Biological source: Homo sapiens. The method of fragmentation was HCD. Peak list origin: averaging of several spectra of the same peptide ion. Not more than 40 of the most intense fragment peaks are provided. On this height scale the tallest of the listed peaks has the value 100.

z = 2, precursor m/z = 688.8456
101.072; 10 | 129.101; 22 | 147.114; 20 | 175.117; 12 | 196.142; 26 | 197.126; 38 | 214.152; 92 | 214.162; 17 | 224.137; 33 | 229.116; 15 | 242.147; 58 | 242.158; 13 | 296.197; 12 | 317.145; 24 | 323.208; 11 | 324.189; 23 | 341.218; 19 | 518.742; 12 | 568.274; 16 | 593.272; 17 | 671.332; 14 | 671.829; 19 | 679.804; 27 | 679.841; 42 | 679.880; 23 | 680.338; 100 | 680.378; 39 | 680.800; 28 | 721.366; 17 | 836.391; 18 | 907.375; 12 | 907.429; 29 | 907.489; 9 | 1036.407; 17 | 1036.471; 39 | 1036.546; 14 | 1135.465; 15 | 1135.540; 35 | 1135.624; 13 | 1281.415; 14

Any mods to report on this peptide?
The answer is yes: carbamidomethylation on C8.

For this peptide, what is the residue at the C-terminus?
Lysine, symbol K.

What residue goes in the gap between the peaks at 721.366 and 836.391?
The interval measures 115.025 and matches aspartate (D), residue mass 115.027.

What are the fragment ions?
y1 +K (147.114), y5 (593.272), y6 +K (721.366), y7 +D (836.391), y8 +A (907.429), y9 +E (1036.471), y9(2+) (518.742), y10 +V (1135.540), y10(2+) (568.274), b2 +QL (242.147), b3 +V (341.218), y1-18 (129.101), b2-18 (224.137), b3-18 (323.208), b3-17 (324.189), a1 (101.072), a2 (214.152), p-18(2+) (679.841), p-17(2+) (680.338), int(VE) (229.116)

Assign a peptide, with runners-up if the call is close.
QLVEADKC[Carbamidomethyl]GTQK [secure]

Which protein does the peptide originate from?
Keratin, type I cuticular Ha7 (KRT37, O76014), residues 201 to 212 (not unique: other genes encoding it, 1).